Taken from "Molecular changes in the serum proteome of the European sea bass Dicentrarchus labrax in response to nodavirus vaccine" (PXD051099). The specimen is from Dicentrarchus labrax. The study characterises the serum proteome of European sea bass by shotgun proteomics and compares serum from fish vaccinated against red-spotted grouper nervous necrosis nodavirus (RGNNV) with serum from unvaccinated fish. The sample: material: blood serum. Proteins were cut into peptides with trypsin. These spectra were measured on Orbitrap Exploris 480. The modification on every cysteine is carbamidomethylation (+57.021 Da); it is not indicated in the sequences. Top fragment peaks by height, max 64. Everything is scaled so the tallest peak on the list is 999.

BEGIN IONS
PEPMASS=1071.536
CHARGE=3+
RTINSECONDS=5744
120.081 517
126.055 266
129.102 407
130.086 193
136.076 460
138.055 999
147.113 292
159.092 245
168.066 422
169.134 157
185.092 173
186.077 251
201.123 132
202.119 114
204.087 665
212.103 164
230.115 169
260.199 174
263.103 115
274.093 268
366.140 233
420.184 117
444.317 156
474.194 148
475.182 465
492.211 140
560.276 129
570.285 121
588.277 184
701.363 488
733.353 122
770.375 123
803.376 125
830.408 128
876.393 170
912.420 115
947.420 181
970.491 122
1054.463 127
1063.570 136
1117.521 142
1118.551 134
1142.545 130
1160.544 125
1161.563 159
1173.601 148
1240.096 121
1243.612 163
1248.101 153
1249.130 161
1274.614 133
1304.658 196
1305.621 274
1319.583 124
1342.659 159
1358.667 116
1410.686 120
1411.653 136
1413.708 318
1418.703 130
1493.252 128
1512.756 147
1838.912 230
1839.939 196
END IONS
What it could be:
1. QTFDILELYNHPQFSTTNYNNDIALIK, 90%
Modifications: none | Elemental formula: C146H218N36O46 | Source protein: trypsin (cfd, A0A8C4IE20) | Observed mass: 3211.586 Da | Residues the ladder does not order: Q1-T2, E7-H11, P12-N18, Y19-I23, A24-L25
Ion assignments:
120.08,Imm-F
701.36,b6-NH3+
475.18,b4-NH3+
136.08,Imm-Y
129.10,y1-H2O+
147.11,y1+
1838.91,y16+
1304.66,y22++
130.09,y1-NH3+
588.28,b5-NH3+
260.20,y2+
230.12,b2+
212.10,b2-H2O+
444.32,y4+
1248.10,y21++
474.19,b4-H2O+
492.21,b4+
1411.65,b24-H2O++
1063.57,y9+
1118.55,y19-NH3++
1418.70,y24++
830.41,b7-NH3+
1319.58,b22-H2O++
202.12,a2+